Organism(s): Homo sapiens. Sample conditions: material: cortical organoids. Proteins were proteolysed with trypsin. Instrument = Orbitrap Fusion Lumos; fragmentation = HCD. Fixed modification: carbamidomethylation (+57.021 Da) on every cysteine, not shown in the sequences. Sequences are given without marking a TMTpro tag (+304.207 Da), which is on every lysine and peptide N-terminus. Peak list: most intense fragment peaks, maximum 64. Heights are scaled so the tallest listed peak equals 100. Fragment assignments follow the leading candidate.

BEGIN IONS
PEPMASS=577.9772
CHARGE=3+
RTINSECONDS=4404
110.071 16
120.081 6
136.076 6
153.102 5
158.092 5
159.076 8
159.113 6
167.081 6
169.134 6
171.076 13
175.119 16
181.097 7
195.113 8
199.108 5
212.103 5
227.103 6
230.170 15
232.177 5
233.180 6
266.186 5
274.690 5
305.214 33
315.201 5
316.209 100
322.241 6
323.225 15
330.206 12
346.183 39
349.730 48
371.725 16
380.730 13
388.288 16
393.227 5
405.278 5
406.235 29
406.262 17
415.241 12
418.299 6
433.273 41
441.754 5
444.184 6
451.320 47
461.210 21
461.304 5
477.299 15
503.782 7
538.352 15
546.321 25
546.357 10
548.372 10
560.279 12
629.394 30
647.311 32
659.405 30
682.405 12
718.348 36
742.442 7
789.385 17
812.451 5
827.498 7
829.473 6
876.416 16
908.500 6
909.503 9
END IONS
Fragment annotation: y1 (451.320), y2 (538.352), y4 (682.405), y6 (908.500), b1 (433.273), b2 (546.357), b3-98 (629.394), a1 (405.278), whole tag (305.214)
Peptide: QLT[Phospho]PPEGSSK (very strong)
Monoisotopic mass: 1730.9101 Da
Cleavages seen: 6 of 9